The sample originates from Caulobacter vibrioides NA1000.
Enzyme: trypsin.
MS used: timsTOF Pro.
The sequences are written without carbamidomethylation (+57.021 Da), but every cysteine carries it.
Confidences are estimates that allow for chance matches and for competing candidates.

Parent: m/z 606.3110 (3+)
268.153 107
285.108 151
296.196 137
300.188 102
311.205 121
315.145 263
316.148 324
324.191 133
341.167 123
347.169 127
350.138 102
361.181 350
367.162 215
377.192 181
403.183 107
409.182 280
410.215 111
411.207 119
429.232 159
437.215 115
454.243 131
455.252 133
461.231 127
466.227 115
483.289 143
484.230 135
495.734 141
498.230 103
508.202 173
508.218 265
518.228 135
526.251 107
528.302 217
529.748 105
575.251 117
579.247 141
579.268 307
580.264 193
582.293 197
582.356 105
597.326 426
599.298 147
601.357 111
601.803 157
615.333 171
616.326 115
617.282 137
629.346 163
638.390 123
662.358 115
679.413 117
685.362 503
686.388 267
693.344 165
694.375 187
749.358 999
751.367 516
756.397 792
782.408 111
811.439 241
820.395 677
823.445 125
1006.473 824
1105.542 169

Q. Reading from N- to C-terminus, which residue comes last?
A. Residue: arginine (R).

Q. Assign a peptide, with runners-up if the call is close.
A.
* VISLDSPVWAGLAM(ox)EGR (prob. 99%)

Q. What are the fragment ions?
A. 361.181 (y3) | 508.218 (y4) | 579.247 (y5) | 749.358 (y7) | 820.395 (y8) | 1006.473 (y9) | 1105.542 (y10) | 601.803 (y11 2+) | 300.188 (b3) | 528.302 (b5) | 615.333 (b6) | 685.362 (y7-CH4SO) | 756.397 (y8-CH4SO) | 597.326 (b6-H2O) | 694.375 (b7-H2O) | 315.145 (int. WAG) | 316.148 (int. SLD) | 403.183 (int. SLDS) | 429.232 (int. ISLD) | 454.243 (int. PVWA)

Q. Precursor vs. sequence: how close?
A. m/z (calc) = 606.3136; error = -4.3 ppm.

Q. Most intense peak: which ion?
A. Peak m/z 749.358 -> y7: the last 7 residues (GLAMEGR), charge 1+.

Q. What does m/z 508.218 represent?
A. The ion observed at m/z 508.218 is y4. It represents the last 4 residues (MEGR), charge 1+.

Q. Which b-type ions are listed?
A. b3, b5 and b6.